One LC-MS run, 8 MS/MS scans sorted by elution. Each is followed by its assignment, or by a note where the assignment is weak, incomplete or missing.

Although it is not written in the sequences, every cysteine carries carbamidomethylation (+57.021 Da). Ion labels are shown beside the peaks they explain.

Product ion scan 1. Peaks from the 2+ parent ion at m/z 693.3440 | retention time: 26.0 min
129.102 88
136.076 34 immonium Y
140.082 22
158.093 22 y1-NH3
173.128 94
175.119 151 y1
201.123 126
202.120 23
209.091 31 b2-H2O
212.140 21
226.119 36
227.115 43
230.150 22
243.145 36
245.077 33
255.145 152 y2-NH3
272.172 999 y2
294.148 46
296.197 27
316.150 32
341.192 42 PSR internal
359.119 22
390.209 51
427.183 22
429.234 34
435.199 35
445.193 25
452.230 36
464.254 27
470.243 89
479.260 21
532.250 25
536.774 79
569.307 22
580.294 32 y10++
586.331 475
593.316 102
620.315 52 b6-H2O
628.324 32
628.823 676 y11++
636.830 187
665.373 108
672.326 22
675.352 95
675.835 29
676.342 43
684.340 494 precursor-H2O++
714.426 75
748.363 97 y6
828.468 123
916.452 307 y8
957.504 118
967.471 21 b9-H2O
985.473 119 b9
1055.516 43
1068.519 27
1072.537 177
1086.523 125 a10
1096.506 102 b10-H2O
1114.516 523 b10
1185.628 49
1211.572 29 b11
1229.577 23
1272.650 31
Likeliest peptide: EPSRPAPSYEPR
Estimated probability: 0.99
Alternative assignments: none found
Bond coverage: 7 of 11 | Measured neutral mass: 1384.673 Da

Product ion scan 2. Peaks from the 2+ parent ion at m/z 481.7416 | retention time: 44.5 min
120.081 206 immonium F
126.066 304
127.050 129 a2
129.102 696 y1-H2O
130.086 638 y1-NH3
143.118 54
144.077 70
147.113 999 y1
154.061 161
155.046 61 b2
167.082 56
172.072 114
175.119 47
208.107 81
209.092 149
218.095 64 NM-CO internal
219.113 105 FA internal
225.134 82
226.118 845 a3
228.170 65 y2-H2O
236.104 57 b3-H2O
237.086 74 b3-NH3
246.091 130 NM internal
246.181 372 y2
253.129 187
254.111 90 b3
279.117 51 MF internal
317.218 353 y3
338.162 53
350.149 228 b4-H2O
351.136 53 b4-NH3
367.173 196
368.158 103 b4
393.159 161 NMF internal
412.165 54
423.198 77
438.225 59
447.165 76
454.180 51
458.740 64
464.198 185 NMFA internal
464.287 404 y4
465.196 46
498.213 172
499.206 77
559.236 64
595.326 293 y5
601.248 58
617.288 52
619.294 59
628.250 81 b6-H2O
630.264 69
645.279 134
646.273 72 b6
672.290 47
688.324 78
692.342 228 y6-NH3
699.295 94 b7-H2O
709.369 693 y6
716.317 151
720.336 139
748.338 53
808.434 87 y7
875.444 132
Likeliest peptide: N(-nh3)GVNMFAVK
Estimated probability: 0.70
Alternative assignments: none found
Measured neutral mass: 961.469 Da

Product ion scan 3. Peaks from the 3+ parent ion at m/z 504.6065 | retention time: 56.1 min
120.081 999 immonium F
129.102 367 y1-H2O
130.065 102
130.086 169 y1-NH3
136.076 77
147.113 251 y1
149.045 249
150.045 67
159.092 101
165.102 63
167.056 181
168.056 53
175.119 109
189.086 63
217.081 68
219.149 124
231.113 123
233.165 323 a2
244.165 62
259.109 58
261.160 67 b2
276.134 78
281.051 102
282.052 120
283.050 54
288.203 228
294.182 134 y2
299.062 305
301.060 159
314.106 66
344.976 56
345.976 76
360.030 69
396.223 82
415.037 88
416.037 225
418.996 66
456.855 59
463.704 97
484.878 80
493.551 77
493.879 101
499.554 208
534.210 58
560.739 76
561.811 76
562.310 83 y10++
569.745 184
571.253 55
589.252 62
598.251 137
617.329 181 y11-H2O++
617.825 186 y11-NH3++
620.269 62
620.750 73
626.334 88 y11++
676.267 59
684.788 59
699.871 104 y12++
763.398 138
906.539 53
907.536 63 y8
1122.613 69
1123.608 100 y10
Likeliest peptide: LFQSESGKN(deam)LLFK
Estimated probability: 0.50
Alternative assignments: LFQ(deam)SESGKNLLFK (confidence 0.40)
The fragments leave the site open.
Measured neutral mass: 1510.798 Da

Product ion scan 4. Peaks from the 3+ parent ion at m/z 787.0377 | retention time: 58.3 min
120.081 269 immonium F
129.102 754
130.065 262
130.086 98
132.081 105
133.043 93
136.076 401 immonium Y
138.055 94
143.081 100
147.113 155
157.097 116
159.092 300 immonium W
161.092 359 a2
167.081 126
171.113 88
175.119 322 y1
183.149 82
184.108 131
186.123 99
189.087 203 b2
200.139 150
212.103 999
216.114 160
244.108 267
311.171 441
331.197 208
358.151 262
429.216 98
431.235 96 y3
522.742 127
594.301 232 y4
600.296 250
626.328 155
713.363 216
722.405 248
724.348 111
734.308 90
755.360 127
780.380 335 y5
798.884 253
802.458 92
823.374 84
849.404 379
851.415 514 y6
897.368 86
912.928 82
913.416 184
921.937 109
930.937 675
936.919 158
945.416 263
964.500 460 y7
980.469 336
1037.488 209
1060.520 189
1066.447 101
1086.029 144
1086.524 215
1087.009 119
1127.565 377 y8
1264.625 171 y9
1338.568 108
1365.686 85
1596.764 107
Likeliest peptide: TSQN(deam)VFTSGGNHYLAWYQQR with an M+1 precursor
Estimated probability: 0.50
Alternative assignments: TSQNVFTSGGN(deam)HYLAWYQQR with an M+1 precursor (confidence 0.20); TSQ(deam)NVFTSGGNHYLAWYQQR with an M+1 precursor (confidence 0.10); TSQNVFTSGGNHYLAWYQQR with an M+2 precursor (confidence 0.05)
Deamidation and a 13C precursor both add about 1 Da.
Measured neutral mass: 2358.091 Da (M+1 peak)

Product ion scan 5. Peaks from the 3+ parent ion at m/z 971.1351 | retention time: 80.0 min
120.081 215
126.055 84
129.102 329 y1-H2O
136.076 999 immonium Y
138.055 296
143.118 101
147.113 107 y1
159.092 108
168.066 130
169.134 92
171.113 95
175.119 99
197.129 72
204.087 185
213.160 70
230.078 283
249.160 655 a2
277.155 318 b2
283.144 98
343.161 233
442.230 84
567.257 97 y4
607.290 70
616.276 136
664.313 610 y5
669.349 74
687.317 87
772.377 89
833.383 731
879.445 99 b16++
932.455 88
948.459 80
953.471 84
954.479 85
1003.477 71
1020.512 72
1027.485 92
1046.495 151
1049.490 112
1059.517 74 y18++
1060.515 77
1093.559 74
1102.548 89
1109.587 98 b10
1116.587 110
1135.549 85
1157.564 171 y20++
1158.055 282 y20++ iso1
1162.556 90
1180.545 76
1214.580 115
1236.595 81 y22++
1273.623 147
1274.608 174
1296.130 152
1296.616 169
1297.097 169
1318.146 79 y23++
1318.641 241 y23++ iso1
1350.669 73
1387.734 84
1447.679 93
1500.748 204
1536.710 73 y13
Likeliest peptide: YLYGTPVITTEHPEGVPEIIPPCYK and a calcium ion in place of two protons (+37.947 Da), position not fixed by the fragments
Estimated probability: 0.40
Alternative assignments: none found
Measured neutral mass: 2910.383 Da

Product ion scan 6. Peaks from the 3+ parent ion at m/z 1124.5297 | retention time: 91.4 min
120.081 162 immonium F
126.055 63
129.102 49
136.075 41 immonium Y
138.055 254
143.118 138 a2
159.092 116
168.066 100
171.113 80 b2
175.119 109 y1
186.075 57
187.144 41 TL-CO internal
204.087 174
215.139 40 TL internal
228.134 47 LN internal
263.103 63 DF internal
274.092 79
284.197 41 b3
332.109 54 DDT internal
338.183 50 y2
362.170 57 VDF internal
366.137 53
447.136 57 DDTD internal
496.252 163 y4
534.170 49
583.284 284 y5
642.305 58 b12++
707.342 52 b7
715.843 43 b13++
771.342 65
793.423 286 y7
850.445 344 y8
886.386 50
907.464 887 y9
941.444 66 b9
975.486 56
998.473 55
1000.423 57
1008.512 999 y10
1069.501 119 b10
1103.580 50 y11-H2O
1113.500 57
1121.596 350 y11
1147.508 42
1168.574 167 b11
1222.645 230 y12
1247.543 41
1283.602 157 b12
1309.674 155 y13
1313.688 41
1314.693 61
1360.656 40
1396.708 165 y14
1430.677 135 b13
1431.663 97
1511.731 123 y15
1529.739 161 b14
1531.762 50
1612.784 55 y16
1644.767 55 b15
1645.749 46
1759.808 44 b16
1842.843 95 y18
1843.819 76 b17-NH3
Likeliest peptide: GILNN(deam)GHSFQVDFVDDTDSSTLTGGPISGTYR
Estimated probability: 0.85
Alternative assignments: GILN(deam)NGHSFQVDFVDDTDSSTLTGGPISGTYR (confidence 0.15)
The fragments leave the site open.
Bond coverage: 24 of 31 | Measured neutral mass: 3370.567 Da

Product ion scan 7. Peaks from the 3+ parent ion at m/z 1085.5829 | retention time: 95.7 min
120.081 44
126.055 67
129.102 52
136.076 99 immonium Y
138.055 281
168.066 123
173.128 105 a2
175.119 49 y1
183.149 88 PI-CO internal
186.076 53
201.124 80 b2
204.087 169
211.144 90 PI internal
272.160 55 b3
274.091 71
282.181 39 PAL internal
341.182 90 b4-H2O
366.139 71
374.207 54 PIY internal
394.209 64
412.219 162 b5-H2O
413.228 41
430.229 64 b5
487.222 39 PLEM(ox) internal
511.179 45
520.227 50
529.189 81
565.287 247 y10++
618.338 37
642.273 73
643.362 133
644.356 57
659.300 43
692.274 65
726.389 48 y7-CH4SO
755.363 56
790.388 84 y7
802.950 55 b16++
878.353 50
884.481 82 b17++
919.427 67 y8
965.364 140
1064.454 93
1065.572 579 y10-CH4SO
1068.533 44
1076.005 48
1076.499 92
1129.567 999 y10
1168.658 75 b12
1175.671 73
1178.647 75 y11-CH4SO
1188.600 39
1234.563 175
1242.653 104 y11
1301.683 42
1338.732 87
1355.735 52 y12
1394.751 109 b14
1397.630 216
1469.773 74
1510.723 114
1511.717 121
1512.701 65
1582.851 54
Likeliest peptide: SIASAPALIKSEPEPIYMLIPLEM(ox)PSANVR with an M+1 precursor
Estimated probability: 0.90
Alternative assignments: none found
Bond coverage: 13 of 29 | Measured neutral mass: 3253.727 Da (M+1 peak)

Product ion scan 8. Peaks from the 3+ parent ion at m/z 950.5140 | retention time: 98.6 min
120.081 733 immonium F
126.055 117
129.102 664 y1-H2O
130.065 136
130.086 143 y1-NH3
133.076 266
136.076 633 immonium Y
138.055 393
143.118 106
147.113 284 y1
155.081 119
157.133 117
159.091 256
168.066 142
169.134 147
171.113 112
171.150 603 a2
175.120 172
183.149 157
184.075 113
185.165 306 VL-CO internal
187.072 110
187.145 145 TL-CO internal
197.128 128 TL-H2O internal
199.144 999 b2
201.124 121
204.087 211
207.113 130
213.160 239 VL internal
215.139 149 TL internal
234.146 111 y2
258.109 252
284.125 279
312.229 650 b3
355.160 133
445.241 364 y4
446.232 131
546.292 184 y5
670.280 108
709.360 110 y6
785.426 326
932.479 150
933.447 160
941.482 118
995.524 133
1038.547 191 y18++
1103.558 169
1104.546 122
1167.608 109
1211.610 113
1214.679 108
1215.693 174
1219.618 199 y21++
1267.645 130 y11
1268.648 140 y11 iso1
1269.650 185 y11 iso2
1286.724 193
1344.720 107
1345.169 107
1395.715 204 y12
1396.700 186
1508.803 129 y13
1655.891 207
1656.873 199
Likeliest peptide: VVLVSFQSGYIFIQTDKTLYTPNSK with an M+1 precursor
Estimated probability: 0.99
Alternative assignments: none found
Bond coverage: 12 of 24 | Measured neutral mass: 2848.520 Da (M+1 peak)

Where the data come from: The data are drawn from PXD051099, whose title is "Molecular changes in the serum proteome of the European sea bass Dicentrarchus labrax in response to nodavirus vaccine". The sample was sourced from Dicentrarchus labrax. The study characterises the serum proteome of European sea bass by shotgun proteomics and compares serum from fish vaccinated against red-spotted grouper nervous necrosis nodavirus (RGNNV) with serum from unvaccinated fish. Conditions of this sample: material: blood serum. Enzyme: trypsin. The instrument used was Orbitrap Exploris 480.